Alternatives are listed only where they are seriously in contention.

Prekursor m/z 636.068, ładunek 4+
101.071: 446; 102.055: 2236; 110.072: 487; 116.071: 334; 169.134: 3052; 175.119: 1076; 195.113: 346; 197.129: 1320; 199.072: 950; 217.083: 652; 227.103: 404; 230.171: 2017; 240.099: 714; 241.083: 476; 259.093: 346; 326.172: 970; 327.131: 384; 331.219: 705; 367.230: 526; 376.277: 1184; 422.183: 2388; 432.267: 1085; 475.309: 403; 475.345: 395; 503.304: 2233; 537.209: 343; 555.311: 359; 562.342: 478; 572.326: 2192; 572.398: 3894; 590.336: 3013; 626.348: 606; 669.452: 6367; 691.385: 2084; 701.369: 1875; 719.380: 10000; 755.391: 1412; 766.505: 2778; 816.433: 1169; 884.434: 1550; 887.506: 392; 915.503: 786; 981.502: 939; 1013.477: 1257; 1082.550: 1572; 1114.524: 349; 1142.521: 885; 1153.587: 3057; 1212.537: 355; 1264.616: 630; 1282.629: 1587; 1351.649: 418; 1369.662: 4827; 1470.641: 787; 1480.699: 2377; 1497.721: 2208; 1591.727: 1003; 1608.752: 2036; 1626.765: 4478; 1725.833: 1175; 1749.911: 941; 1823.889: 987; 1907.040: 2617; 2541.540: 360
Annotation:
  101.07 immonium Q
  102.06 immonium E
  169.13 internal-PV-28
  175.12 y1
  197.13 internal-PV
  199.07 internal-SE-18
  217.08 internal-SE
  227.10 internal-EP
  230.17 tag ion
  326.17 internal-EPV
  331.22 b1
  422.18 y3
  432.27 b2
  475.31 a3
  503.30 b3
  537.21 y4
  562.34 a4
  572.33 b4-18
  590.34 b4
  691.39 a5
  701.37 b5-18
  719.38 b5
  816.43 b6
  887.51 a7
  915.50 b7
  981.50 y6
  1082.55 y7
  1153.59 y8
  1264.62 y9-18
  1282.63 y9
  1351.65 y10-18
  1369.66 y10
  1480.70 y11-17
  1497.72 y11
  1608.75 y12-18
  1626.77 y12
  1725.83 y13
Possible peptides:
1. (tmt)-TTASEPVEQSEATSK(tmt)DC(cam)SR: very strong, 99%
Explained intensity: 68%
Backbone bonds with an ion: 16 of 18
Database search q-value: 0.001
Taxon: Homo sapiens
Residues whose order the peaks leave open: S14-K15, C17-S18

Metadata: Sample source (organism): Homo sapiens. The sample: strain: iPSC line with NKX2-1 GFP and SFTPC tdTomato reporters; material: iPSC-derived alveolar epithelial type 2 cells; genotype: doxycycline-inducible KRAS G12D in AAVS1; extract: whole proteome; tmt mix: doxycycline vs vehicle. Proteins were proteolysed with trypsin. The mass spectrometer was Q Exactive HF-X. The software merged each recognised isotope cluster into one peak at charge 1.